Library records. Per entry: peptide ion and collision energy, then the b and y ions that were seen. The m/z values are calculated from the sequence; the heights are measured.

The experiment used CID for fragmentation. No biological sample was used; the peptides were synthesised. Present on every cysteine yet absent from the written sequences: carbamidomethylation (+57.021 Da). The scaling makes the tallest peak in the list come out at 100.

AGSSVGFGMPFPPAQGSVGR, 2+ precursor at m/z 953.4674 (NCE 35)
418.241 ; intensité 2 = y4
475.262 ; intensité 5 = y5
556.796 ; intensité 2 = y11(2+)
603.321 ; intensité 5 = y6
606.288 ; intensité 3 = b7
663.310 ; intensité 2 = b8
674.358 ; intensité 2 = y7
752.872 ; intensité 9 = y15(2+)
771.411 ; intensité 4 = y8
794.350 ; intensité 13 = b9
802.406 ; intensité 5 = y16(2+)
845.922 ; intensité 2 = y17(2+)
868.464 ; intensité 87 = y9
889.438 ; intensité 3 = y18(2+)
891.403 ; intensité 2 = b10
917.949 ; intensité 3 = y19(2+)
1015.532 ; intensité 2 = y10
1038.471 ; intensité 28 = b11
1112.585 ; intensité 100 = y11
1135.524 ; intensité 2 = b12
1243.625 ; intensité 8 = y12
1300.647 ; intensité 24 = y13
1303.614 ; intensité 4 = b14
1431.673 ; intensité 4 = b15
1447.715 ; intensité 4 = y14
1488.694 ; intensité 2 = b16
1504.737 ; intensité 10 = y15
1674.794 ; intensité 3 = b18
1731.816 ; intensité 1 = b19

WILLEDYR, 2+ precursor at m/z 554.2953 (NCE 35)
175.119 ; intensité 4 = y1
300.171 ; intensité 38 = b2
338.182 ; intensité 18 = y2
348.172 ; intensité 2 = y5(2+)
404.714 ; intensité 3 = y6(2+)
413.255 ; intensité 14 = b3
453.209 ; intensité 8 = y3
461.256 ; intensité 18 = y7(2+)
526.339 ; intensité 42 = b4
582.252 ; intensité 20 = y4
655.381 ; intensité 3 = b5
695.336 ; intensité 27 = y5
770.408 ; intensité 12 = b6
808.420 ; intensité 100 = y6
921.504 ; intensité 10 = y7
933.472 ; intensité 4 = b7

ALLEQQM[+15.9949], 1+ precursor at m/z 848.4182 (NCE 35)
294.112 ; intensité 19 = y2
298.213 ; intensité 2 = b3
422.170 ; intensité 18 = y3
427.255 ; intensité 7 = b4
551.213 ; intensité 12 = y4
555.314 ; intensité 19 = b5
664.297 ; intensité 43 = y5
683.372 ; intensité 100 = b6
777.381 ; intensité 2 = y6

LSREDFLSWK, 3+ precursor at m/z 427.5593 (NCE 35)
147.113 ; intensité 3 = y1
201.123 ; intensité 3 = b2
210.616 ; intensité 2 = y3(2+)
267.158 ; intensité 17 = y4(2+)
301.151 ; intensité 12 = b5(2+)
333.192 ; intensité 6 = y2
340.692 ; intensité 7 = y5(2+)
357.224 ; intensité 3 = b3
374.685 ; intensité 18 = b6(2+)
420.224 ; intensité 100 = y3
431.227 ; intensité 1 = b7(2+)
474.743 ; intensité 1 = b8(2+)
486.267 ; intensité 3 = b4
533.308 ; intensité 56 = y4
540.777 ; intensité 12 = y8(2+)
584.293 ; intensité 63 = y9(2+)
601.294 ; intensité 13 = b5
680.377 ; intensité 10 = y5
748.362 ; intensité 37 = b6
861.446 ; intensité 1 = b7